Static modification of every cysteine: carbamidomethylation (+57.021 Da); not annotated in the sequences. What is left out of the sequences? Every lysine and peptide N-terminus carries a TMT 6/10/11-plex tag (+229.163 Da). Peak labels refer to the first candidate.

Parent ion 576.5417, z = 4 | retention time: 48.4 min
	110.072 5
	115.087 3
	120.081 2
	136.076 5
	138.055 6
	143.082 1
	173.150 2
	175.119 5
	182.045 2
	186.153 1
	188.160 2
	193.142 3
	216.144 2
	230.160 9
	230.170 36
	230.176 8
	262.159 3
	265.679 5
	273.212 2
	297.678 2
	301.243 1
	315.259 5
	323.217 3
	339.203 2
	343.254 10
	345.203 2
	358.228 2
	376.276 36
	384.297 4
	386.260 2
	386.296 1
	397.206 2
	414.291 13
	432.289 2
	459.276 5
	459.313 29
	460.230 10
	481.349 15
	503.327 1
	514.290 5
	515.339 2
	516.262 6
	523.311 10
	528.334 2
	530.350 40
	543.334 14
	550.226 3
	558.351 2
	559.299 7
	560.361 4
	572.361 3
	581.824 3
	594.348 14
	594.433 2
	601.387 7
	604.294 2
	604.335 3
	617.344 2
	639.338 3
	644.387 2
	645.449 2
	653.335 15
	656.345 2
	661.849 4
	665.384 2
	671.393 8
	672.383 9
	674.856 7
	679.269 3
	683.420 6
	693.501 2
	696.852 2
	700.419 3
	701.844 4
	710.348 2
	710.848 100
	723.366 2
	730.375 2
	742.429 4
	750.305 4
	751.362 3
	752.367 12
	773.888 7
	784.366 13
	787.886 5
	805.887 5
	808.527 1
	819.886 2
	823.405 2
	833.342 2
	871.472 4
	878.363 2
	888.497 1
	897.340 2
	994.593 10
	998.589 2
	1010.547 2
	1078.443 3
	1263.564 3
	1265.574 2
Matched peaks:
| m/z | ion |
|---|---|
| 376.276 | y1 +K |
| 523.311 | y2 +M[Oxidation] |
| 262.159 | y2(2+) |
| 594.348 | y3 +A |
| 297.678 | y3(2+) |
| 665.384 | y4 +A |
| 343.254 | b1 +L |
| 414.291 | b2 +A |
| 543.334 | b3 +E |
| 671.393 | b4 +Q |
| 742.429 | b5 +A |
| 871.472 | b6 +E |
| 514.290 | b7(2+) +R |
| 653.335 | b9(2+) +YD |
| 710.848 | b10(2+) +D |
| 784.366 | b11(2+) +M[Oxidation] |
| 819.886 | b12(2+) +A |
| 459.313 | y2-CH4SO |
| 230.160 | y2-CH4SO(2+) |
| 530.350 | y3-CH4SO |
| 265.679 | y3-CH4SO(2+) |
| 601.387 | y4-CH4SO |
| 1010.547 | b7-NH3 |
| 701.844 | b10-H2O(2+) |
| 315.259 | a1 |
| 386.296 | a2 |
| 515.339 | a3 |
| 115.087 | int AA-CO |
| 143.082 | int AA |
| 550.226 | int RYDD |
| 136.076 | imm. Y |
| 230.170 | intact tag |
Possible sequences:
  LAEQAERYDDM[Oxidation]AAAM[Oxidation]K: 99%
Elemental formula: C91[13C]8H161N23[15N]2O33S2; Theoretical neutral mass: 2302.1339 Da; Precursor mass error: +1.6 ppm; Intensity explained: 63%; Bond coverage: 14 of 15; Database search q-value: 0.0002; Order not shown by the fragments: Y8-D9

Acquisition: This sample is of Homo sapiens origin. Conditions of this sample: run type: fraction series; material: cells; fraction: 3. The peptides result from digestion with trypsin. Recorded with HCD fragmentation (instrument: Q Exactive HF).